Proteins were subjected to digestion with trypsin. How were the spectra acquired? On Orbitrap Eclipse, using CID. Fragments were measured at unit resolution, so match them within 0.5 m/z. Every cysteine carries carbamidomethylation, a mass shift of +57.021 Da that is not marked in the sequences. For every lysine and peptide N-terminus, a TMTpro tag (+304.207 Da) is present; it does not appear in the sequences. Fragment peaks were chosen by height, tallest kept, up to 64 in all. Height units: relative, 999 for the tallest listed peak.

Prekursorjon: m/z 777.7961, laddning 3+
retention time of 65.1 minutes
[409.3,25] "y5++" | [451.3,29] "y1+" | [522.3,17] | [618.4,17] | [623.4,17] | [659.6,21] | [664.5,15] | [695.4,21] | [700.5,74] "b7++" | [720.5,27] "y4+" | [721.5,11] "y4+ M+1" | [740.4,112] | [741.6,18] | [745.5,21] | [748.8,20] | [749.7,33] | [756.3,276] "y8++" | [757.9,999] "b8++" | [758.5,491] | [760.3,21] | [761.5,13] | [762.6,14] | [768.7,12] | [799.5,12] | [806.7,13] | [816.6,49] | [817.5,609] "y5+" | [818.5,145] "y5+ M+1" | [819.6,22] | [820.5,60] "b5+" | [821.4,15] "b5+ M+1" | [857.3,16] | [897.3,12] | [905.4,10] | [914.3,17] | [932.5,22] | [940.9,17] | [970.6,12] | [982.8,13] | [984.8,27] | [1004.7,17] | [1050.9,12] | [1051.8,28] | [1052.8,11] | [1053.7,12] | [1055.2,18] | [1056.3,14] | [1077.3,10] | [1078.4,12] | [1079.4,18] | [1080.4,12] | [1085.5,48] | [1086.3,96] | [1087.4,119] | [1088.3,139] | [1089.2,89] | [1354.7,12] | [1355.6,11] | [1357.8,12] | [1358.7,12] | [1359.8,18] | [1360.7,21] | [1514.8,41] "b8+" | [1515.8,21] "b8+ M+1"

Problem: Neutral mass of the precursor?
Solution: First m/z − 1.00728, then × 3: 2330.366 Da.

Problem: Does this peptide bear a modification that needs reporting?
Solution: None.

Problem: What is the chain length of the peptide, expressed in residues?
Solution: Number of residues: 13.

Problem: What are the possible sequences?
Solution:
1. SLISDFKDPPTAK | 99%

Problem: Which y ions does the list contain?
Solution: y1, y4, y5 and y8.

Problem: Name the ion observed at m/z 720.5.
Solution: m/z 720.5 is assigned as y4+, that is, the last 4 residues (PTAK), charge 1+.

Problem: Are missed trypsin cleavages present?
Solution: The sequence shows 1: after K7.

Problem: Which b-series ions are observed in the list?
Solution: b5, b7 and b8.